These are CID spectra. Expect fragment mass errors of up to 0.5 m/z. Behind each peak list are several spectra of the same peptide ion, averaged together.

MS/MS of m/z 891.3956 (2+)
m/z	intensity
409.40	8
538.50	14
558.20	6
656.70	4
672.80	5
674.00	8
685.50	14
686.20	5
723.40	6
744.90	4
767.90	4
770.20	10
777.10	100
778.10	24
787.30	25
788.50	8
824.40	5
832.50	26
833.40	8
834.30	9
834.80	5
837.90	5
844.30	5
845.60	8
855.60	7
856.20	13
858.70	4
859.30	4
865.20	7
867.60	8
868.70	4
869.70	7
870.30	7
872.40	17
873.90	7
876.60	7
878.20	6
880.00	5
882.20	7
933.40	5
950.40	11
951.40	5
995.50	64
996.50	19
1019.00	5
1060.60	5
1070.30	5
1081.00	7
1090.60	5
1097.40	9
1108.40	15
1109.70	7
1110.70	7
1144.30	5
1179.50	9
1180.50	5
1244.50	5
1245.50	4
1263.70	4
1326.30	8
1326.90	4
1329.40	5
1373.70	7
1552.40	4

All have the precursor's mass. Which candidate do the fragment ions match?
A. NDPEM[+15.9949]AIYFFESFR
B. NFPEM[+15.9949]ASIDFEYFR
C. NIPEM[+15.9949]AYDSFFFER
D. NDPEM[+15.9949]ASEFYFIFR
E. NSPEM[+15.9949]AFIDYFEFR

A. b and y ion matches: 17 for A, 3 for B, 7 for C, 7 for D and 2 for E.

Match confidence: near certain, 99%
Ion assignments: 777.10: y(12)++, 995.50: y(7)+, 832.50: y(6)+, 787.30: b(7)+, 996.50: y(7)+ M+1, 1108.40: y(8)+, 538.50: y(4)+, 685.50: y(5)+, 950.40: b(8)+, 770.20: b(7)-NH3+, 834.30: y(13)++, 1179.50: y(9)+, 1097.40: b(9)+, 833.40: y(6)+ M+1, 409.40: y(3)+, 1373.70: b(11)+, 1244.50: b(10)+, 951.40: b(8)+ M+1, 933.40: b(8)-NH3+, 1180.50: y(9)+ M+1, 1090.60: y(8)-H2O+, 1245.50: b(10)+ M+1